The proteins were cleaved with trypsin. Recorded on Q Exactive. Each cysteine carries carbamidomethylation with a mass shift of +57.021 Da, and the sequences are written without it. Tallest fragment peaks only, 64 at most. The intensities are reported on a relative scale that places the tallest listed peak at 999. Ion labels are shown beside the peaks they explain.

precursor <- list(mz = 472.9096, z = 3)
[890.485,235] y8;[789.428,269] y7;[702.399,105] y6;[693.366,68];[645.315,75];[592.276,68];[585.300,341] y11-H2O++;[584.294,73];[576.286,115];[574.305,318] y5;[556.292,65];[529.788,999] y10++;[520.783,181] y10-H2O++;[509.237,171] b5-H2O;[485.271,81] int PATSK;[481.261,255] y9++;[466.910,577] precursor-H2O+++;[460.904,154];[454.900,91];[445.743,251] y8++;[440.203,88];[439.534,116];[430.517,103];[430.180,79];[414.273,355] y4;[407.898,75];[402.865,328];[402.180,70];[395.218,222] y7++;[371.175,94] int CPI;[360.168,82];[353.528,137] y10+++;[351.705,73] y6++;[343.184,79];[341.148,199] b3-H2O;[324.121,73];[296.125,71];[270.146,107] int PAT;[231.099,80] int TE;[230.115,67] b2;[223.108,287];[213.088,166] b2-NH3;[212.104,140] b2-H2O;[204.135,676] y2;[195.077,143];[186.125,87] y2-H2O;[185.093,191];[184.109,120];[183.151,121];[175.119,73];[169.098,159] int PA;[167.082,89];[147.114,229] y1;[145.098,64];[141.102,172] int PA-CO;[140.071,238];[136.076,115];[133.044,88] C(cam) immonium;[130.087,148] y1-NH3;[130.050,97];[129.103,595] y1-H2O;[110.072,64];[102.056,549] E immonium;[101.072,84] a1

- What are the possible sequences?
  QTEPATSKCPIGK - 0.99